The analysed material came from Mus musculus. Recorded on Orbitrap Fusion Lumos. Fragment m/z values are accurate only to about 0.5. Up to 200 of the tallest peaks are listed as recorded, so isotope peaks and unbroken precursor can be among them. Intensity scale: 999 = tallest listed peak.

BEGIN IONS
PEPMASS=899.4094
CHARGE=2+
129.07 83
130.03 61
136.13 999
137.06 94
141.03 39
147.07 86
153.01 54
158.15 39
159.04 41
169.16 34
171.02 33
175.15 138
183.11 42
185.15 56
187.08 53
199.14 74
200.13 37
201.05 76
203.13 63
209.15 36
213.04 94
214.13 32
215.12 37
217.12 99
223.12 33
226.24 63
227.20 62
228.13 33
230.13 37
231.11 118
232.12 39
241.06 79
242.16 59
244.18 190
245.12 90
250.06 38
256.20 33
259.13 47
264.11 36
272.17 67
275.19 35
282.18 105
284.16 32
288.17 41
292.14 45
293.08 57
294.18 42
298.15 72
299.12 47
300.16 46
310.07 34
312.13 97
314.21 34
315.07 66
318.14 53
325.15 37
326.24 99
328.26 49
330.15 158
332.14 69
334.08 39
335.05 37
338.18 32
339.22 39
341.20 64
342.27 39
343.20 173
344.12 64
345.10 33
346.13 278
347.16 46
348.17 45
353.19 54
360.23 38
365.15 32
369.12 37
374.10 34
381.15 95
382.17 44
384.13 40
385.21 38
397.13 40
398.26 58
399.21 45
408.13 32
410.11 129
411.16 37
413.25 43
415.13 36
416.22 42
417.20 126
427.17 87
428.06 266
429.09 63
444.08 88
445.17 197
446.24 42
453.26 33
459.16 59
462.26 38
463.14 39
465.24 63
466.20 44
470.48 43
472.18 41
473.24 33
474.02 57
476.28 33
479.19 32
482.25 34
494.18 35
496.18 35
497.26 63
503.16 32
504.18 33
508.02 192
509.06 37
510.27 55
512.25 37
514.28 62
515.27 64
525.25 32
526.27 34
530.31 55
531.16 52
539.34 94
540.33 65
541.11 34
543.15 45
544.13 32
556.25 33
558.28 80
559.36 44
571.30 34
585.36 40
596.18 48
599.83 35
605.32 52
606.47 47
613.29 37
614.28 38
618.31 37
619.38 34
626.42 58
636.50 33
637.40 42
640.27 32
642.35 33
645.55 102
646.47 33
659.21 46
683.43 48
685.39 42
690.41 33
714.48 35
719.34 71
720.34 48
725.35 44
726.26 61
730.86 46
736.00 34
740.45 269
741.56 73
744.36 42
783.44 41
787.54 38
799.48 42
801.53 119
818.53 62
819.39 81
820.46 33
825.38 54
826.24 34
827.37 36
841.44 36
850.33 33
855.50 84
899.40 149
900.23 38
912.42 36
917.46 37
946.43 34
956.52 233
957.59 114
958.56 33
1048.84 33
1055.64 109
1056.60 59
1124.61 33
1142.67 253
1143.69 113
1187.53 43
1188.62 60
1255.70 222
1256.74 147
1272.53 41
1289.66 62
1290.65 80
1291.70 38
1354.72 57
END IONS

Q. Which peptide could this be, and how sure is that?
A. S(ph)M(ox)EVLSVTDGGSPVPAR 0.99

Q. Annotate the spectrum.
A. 158.15 [y1-NH3]; 175.15 [y1]; 217.12 [b2-H3PO4]; 315.07 [b2]; 326.24 [y3-NH3]; 343.20 [y3]; 346.13 [b3-H3PO4]; 444.08 [b3]; 445.17 [b4-H3PO4]; 446.24 [b4-H3PO4+i]; 525.25 [b4-H2O]; 539.34 [y5]; 543.15 [b4]; 558.28 [b5-H3PO4]; 626.42 [y6]; 683.43 [y7]; 725.35 [b6-H2O]; 740.45 [y8]; 741.56 [y8+i]; 744.36 [b7-H3PO4]; 855.50 [y9]; 956.52 [y10]; 957.59 [y10+i]; 1055.64 [y11]; 1056.60 [y11+i]; 1124.61 [y12-H2O]; 1142.67 [y12]; 1143.69 [y12+i]; 1255.70 [y13]; 1256.74 [y13+i]; 1354.72 [y14]